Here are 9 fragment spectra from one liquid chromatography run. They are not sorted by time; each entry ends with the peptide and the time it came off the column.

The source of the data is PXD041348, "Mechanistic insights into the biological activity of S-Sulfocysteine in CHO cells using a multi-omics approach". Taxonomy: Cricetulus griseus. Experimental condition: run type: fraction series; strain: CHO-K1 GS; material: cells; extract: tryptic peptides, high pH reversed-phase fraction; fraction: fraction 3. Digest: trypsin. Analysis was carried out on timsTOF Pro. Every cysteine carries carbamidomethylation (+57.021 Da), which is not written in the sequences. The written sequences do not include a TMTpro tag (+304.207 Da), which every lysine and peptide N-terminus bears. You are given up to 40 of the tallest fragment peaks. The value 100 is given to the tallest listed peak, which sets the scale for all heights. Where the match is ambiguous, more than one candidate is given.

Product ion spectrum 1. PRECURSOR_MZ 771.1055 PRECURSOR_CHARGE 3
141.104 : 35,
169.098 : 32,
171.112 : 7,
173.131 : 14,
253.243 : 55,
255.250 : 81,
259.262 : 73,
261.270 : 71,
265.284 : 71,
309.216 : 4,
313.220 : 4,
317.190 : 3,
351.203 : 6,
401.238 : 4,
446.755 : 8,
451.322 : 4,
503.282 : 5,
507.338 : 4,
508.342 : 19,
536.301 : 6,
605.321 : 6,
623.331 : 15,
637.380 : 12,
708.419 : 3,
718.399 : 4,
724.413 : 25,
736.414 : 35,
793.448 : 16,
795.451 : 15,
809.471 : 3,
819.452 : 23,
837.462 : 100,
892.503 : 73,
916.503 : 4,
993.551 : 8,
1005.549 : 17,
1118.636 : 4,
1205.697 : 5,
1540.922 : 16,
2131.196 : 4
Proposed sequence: GSSSLTPALSLTPASEGK
ID confidence: 99%
Alternative assignments: none in contention
Annotated peaks: 169.098 (internal PA); 446.755 (y6^2+); 451.322 (y1); 508.342 (y2); 536.301 (b3); 605.321 (b4-H2O); 623.331 (b4); 637.380 (y3); 708.419 (a5); 718.399 (b5-H2O); 724.413 (y4); 736.414 (b5); 795.451 (y5); 809.471 (a6); 819.452 (b6-H2O); 837.462 (b6); 892.503 (y6); 916.503 (b7-H2O); 993.551 (y7); 1005.549 (b8); 1118.636 (b9)
tR = 115.8 min

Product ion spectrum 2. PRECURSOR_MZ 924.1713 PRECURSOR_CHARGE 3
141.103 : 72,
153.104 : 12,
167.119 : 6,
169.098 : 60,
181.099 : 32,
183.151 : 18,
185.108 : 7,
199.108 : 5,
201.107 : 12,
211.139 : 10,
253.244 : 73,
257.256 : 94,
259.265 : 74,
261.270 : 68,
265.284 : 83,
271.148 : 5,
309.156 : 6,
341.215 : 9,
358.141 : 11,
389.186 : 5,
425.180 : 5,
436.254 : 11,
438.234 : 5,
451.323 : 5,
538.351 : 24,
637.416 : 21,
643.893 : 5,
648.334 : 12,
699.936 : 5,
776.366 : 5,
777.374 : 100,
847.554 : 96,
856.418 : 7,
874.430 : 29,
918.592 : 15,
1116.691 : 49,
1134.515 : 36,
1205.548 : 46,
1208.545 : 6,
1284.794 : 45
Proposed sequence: MPDEPMEAPALPAPTAPIVSK
ID confidence: 99%
Alternative assignments: none in contention
Annotated peaks: 141.103 (internal AP-CO); 169.098 (internal AP); 199.108 (internal PT); 358.141 (internal EPM); 436.254 (b1); 438.234 (internal PAPTA); 451.323 (y1); 538.351 (y2); 637.416 (y3); 648.334 (b3); 777.374 (b4); 847.554 (y5); 856.418 (b5-H2O); 874.430 (b5); 918.592 (y6); 1116.691 (y8); 1134.515 (b7); 1205.548 (b8); 1284.794 (y10)
tR = 140.9 min

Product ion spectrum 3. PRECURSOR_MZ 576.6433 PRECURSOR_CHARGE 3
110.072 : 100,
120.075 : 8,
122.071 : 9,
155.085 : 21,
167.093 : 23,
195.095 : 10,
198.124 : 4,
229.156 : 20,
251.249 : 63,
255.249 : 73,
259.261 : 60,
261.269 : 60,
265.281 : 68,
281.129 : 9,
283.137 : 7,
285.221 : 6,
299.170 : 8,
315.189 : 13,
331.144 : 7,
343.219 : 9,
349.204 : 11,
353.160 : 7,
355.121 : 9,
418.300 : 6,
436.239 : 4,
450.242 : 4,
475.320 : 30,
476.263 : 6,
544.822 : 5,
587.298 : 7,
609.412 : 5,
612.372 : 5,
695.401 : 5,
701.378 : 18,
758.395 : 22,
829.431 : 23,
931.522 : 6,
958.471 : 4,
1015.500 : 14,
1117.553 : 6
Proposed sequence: LGHTGEAGPQAMVR
ID confidence: 99%
Alternative assignments: none in contention
Annotated peaks: 110.072 (Imm-H); 283.137 (internal GPQ); 331.144 (internal QAM); 418.300 (b1); 450.242 (b6^2+); 475.320 (b2); 476.263 (y4); 587.298 (y5-NH3); 612.372 (b3); 701.378 (y6); 758.395 (y7); 829.431 (y8); 958.471 (y9); 1015.500 (y10)
tR = 64.3 min

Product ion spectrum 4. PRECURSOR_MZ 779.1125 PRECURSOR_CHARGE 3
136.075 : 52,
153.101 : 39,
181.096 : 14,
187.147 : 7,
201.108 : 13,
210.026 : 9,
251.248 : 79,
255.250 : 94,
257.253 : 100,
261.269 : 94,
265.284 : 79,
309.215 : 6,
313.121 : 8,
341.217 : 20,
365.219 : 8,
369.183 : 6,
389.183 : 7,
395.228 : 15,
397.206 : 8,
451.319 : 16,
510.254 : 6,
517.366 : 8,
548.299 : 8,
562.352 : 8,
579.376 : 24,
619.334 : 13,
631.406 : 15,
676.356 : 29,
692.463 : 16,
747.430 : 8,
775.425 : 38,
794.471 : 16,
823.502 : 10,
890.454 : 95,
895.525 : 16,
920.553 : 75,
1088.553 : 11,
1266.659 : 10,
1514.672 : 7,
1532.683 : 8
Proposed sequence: ENAGVDPTLTIPMIQK
ID confidence: 99%
Alternative assignments: none in contention
Annotated peaks: 451.319 (y1); 548.299 (b2); 562.352 (y2-NH3); 579.376 (y2); 619.334 (b3); 676.356 (b4); 692.463 (y3); 747.430 (a5); 775.425 (b5); 823.502 (y4); 890.454 (b6); 920.553 (y5); 1088.553 (b8)
tR = 138.1 min

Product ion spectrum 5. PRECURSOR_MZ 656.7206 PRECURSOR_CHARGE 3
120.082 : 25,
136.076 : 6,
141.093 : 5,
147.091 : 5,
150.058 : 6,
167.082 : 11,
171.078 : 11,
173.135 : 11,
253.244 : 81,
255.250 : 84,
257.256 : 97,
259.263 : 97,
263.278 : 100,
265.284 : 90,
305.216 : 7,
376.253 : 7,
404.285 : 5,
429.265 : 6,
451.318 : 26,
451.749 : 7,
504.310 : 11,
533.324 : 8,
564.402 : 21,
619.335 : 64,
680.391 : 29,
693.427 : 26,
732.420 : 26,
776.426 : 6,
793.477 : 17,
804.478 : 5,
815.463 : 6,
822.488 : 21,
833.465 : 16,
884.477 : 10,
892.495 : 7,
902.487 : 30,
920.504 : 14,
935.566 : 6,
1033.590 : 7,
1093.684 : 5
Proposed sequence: AQDLTSLLEELK
ID confidence: 99%
Alternative assignments: none in contention
Annotated peaks: 305.216 (whole tag); 376.253 (b1); 451.318 (y1); 504.310 (b2); 564.402 (y2); 619.335 (b3); 732.420 (b4); 804.478 (y4-H2O); 815.463 (b5-H2O); 822.488 (y4); 833.465 (b5); 902.487 (b6-H2O); 920.504 (b6); 935.566 (y5); 1033.590 (b7)
tR = 168.7 min

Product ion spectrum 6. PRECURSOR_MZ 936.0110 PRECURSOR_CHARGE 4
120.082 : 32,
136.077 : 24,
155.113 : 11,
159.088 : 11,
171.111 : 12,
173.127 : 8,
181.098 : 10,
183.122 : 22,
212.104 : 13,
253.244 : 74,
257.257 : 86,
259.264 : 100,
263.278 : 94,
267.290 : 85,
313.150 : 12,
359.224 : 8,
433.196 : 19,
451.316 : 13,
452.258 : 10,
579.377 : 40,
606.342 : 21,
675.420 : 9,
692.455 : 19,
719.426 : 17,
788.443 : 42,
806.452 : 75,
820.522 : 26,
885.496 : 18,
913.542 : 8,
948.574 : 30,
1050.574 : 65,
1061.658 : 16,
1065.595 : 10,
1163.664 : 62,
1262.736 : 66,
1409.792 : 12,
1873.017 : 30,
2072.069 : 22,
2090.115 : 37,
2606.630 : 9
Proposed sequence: TAELSPFIVFIEPTDQGTQTEALQQLQK
ID confidence: 99%
Alternative assignments: none in contention
Annotated peaks: 120.082 (Imm-F); 451.316 (y1); 579.377 (y2); 606.342 (b3); 692.455 (y3); 719.426 (b4); 788.443 (b5-H2O); 806.452 (b5); 820.522 (y4); 885.496 (b6-H2O); 948.574 (y5); 1050.574 (b7); 1061.658 (y6); 1163.664 (b8); 1262.736 (b9); 1409.792 (b10); 2072.069 (y16-H2O); 2090.115 (y16)
tR = 170.1 min

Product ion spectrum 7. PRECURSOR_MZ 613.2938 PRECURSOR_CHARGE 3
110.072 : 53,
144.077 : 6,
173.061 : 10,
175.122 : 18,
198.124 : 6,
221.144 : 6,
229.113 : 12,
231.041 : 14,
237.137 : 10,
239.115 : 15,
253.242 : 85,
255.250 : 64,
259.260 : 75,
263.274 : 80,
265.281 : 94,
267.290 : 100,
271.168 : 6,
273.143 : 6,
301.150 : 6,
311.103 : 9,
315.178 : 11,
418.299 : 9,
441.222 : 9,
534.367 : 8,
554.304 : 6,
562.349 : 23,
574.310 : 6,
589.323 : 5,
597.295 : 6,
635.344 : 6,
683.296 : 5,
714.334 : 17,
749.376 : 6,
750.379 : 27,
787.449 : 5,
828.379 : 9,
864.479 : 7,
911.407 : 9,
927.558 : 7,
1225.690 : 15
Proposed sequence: LCGDLM[+15.9949]NCLHER
ID confidence: 99%
Alternative assignments: none in contention
Annotated peaks: 110.072 (Imm-H); 175.122 (y1); 418.299 (b1); 441.222 (y3); 554.304 (y4); 635.344 (b3); 714.334 (y5); 750.379 (b4); 828.379 (y6)
tR = 82.3 min

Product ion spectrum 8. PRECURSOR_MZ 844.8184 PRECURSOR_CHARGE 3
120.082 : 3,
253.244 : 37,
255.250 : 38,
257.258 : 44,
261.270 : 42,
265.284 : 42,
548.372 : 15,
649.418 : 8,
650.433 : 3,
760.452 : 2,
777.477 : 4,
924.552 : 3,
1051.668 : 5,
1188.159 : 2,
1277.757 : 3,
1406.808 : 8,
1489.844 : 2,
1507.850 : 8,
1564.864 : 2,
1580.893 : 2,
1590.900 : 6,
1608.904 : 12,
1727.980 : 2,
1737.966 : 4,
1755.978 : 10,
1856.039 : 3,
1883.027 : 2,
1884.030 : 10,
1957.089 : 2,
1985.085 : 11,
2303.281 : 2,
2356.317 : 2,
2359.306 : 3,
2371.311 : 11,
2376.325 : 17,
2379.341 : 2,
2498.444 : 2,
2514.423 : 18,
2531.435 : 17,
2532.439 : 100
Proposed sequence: KLNSPEETTFQTPK
ID confidence: 99%
Alternative assignments: none in contention
Annotated peaks: 120.082 (Imm-F); 548.372 (y2); 649.418 (y3); 760.452 (y4-NH3); 777.477 (y4); 924.552 (y5); 1051.668 (b4); 1277.757 (b6); 1406.808 (b7); 1489.844 (b8-H2O); 1507.850 (b8); 1590.900 (b9-H2O); 1608.904 (b9); 1727.980 (a10); 1737.966 (b10-H2O); 1755.978 (b10); 1856.039 (a11); 1884.030 (b11); 1957.089 (a12); 1985.085 (b12); 2532.439 (precursor)
tR = 90.3 min

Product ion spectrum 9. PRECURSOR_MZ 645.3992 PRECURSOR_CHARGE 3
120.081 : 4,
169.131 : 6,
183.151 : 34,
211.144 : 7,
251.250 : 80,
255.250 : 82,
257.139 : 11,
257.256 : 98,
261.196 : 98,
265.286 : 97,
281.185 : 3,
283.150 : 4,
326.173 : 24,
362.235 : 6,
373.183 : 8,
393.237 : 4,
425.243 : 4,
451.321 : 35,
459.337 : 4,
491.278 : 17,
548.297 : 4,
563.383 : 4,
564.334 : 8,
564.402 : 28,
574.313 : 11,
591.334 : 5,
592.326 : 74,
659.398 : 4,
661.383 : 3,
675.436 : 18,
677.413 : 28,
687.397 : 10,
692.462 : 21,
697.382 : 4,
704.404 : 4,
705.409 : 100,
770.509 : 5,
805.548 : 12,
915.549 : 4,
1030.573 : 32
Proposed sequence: GETIPLDVLQIK
ID confidence: 99%
Alternative assignments: none in contention
Annotated peaks: 326.173 (internal PLD); 362.235 (b1); 451.321 (y1); 491.278 (b2); 564.334 (a3); 564.402 (y2); 574.313 (b3-H2O); 592.326 (b3); 675.436 (y3-NH3); 677.413 (a4); 687.397 (b4-H2O); 692.462 (y3); 705.409 (b4); 805.548 (y4); 915.549 (b6); 1030.573 (b7)
tR = 149.5 min